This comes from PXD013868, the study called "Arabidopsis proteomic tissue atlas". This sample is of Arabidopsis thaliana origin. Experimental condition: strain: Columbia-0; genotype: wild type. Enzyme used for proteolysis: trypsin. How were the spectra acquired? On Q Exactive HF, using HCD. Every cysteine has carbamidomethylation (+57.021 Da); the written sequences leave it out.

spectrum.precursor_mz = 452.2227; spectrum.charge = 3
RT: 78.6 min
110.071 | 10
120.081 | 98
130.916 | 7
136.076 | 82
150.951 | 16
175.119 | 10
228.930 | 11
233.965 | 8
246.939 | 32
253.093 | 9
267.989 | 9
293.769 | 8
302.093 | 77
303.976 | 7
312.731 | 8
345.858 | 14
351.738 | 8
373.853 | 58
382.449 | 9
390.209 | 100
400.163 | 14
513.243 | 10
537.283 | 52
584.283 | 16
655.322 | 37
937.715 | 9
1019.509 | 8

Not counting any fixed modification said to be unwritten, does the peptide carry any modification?
No, nothing to report.

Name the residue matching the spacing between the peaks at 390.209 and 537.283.
The distance between the peaks is 147.074, which fits the residue mass of phenylalanine (F), 147.068.

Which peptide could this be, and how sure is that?
DHFLAAYFGGTR
Match probability: 99%

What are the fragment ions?
immonium H 110.071
immonium F 120.081
immonium Y 136.076
y1 175.119
b2 253.093
y4 390.209
b3 400.163
b4 513.243
y5 537.283
b5 584.283
b6 655.322